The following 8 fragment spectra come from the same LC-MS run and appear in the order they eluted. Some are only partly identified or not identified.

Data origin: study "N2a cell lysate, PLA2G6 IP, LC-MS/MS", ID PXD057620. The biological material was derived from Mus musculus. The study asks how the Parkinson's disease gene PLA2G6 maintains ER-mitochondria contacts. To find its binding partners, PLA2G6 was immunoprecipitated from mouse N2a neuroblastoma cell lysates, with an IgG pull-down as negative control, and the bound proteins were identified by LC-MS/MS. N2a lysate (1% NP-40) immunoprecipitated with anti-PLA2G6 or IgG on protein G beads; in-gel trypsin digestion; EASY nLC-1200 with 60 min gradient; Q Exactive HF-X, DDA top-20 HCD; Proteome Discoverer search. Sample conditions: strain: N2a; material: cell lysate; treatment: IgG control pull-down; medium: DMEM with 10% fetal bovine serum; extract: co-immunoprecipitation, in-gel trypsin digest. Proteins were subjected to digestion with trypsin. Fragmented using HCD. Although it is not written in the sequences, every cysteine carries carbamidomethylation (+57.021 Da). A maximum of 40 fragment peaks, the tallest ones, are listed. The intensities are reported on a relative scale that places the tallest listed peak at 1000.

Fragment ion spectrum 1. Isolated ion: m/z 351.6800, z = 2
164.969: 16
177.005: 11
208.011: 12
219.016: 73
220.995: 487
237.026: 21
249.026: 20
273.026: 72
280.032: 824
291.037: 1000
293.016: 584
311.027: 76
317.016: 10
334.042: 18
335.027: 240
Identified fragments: nothing assigned
Best hit: unassigned

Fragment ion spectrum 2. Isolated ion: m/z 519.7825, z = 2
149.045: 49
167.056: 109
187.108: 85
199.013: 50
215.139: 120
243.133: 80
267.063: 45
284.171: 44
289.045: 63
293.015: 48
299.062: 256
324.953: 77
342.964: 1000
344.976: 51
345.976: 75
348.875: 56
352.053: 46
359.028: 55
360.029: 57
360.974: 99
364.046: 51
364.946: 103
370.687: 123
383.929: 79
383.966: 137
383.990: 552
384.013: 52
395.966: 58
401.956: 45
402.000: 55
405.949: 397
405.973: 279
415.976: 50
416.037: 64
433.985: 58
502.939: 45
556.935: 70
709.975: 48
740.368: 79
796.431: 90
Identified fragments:
- 215.139: a2
- 243.133: b2
- 284.171: y2
- 796.431: y7
Best hit: LEEQAALHK [0.90]
Backbone bonds with an ion: 2 of 8

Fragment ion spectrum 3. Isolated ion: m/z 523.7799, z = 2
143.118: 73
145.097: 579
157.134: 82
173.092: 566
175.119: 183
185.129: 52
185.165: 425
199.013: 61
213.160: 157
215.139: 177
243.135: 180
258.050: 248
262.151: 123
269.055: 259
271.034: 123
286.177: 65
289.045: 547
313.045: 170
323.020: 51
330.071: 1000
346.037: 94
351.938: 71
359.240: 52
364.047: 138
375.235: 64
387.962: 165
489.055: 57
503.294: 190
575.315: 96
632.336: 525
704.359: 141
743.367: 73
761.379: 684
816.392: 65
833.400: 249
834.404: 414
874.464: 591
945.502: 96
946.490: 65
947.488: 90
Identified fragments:
- 145.097: a2
- 157.134: internal-AL-CO
- 173.092: b2
- 175.119: y1
- 185.129: internal-AL
- 215.139: internal-LE-CO
- 243.135: internal-LE
- 262.151: y2
- 286.177: b3
- 375.235: y3
- 503.294: y4
- 632.336: y5
- 743.367: y6-H2O
- 761.379: y6
- 874.464: y7
- 945.502: y8
Best hit: TALEEQLSR [0.99]
Backbone bonds with an ion: 8 of 8

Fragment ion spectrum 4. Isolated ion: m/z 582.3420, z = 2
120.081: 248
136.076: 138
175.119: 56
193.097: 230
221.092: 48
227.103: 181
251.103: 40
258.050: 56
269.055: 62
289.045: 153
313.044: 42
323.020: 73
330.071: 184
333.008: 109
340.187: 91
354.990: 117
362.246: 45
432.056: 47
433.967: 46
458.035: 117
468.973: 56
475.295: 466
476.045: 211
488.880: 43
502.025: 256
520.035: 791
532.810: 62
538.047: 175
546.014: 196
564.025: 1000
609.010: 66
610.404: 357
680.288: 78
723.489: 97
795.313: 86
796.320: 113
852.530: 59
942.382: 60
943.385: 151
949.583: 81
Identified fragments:
- 175.119: y1
- 362.246: y6++
- 475.295: y8++
- 532.810: y9++
- 610.404: y5
- 723.489: y6
- 852.530: y7
- 949.583: y8
Best hit: VDPELPKPLR [0.99]
Backbone bonds with an ion: 6 of 9

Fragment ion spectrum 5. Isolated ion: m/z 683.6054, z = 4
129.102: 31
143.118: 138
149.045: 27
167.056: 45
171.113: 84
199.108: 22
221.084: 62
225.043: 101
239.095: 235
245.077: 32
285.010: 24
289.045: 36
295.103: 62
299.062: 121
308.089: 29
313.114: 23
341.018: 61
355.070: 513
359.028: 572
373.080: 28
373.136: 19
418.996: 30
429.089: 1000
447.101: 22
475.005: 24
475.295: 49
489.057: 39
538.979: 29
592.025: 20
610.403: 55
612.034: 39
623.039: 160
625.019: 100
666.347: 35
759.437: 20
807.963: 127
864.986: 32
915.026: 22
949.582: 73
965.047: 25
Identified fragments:
- 143.118: a2
- 171.113: b2
- 475.295: y8++
- 538.979: y14+++
- 610.403: y5
- 759.437: y13++
- 807.963: y14++
- 864.986: y15++
- 949.582: y8
- 965.047: y17++
Best hit: AVEDEQMTVNPPEKVDPELPKPLR [0.90]
Backbone bonds with an ion: 7 of 23

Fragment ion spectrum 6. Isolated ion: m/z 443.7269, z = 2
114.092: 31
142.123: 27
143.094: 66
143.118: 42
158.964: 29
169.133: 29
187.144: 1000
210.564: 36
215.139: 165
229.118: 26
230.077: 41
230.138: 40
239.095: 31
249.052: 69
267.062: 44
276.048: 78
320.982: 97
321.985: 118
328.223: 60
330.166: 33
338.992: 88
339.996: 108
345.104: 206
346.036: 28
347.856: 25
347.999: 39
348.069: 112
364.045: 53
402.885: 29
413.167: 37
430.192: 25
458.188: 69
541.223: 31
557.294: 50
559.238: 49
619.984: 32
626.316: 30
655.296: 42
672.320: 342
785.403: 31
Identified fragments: nothing assigned
Best hit: no peptide assigned

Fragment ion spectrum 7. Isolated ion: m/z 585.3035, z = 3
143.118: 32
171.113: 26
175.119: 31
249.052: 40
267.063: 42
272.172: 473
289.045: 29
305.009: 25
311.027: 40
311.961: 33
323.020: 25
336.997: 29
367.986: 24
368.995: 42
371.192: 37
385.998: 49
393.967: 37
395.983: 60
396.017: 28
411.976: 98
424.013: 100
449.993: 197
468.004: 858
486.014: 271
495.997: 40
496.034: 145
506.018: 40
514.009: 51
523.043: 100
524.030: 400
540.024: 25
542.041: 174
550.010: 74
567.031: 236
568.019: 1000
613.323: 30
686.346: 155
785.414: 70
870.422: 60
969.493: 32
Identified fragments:
- 175.119: y1
- 272.172: y2
- 371.192: b4
- 613.323: b6
- 686.346: y6
- 785.414: y7
- 870.422: b8
- 969.493: b9
Best hit: AGLELEQEVVGLEDPR [0.90]
Backbone bonds with an ion: 7 of 15

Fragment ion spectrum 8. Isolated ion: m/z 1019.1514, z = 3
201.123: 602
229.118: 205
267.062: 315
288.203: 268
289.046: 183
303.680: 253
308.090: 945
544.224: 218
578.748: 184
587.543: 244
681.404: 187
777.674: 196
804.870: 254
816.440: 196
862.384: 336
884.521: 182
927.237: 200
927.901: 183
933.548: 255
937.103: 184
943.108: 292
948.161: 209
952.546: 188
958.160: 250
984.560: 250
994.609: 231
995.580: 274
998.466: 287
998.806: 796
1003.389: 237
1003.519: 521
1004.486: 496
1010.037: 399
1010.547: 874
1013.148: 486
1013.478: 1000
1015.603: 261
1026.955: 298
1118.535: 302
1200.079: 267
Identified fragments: nothing assigned
Best hit: unknown